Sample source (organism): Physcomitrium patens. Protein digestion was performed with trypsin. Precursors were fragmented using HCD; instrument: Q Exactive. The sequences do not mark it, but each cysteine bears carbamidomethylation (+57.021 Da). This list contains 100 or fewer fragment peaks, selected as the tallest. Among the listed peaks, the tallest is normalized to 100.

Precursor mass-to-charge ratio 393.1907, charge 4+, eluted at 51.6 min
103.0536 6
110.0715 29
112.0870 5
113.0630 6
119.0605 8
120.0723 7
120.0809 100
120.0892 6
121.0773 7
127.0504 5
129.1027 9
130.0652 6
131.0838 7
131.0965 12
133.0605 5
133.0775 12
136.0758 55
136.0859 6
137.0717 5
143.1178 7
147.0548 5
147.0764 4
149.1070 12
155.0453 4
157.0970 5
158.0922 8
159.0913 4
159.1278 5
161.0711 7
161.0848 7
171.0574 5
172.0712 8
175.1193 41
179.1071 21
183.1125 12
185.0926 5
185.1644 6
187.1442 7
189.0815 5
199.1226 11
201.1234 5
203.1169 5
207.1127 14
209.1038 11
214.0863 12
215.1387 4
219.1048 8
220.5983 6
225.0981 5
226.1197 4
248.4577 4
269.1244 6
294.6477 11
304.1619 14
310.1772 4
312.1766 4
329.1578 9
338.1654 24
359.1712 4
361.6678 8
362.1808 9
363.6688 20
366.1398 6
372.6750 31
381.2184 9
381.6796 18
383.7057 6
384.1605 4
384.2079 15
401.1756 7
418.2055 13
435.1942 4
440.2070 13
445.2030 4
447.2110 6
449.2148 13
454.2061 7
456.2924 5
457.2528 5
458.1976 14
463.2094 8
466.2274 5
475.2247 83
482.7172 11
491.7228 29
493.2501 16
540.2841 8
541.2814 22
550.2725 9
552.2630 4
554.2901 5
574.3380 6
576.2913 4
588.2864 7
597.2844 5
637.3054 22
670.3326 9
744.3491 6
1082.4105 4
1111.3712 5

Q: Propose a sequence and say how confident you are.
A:
- HAEHISSYGLGNER: 99%

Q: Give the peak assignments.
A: immonium H at 110.0715, immonium R-NH3 at 112.0870, immonium Y at 136.0758, y1-NH3 at 158.0922, y1 at 175.1193, b2 at 209.1038, b5^2 at 294.6477, y2 at 304.1619, b6-H2O^2 at 329.1578, b6^2 at 338.1654, b7-H2O^2 at 372.6750, b7^2 at 381.6796, y3-NH3 at 401.1756, y3 at 418.2055, b8-H2O^2 at 454.2061, y4-NH3 at 458.1976, b8^2 at 463.2094, y4 at 475.2247, b9-H2O^2 at 482.7172, b9^2 at 491.7228, b5 at 588.2864, b7-H2O at 744.3491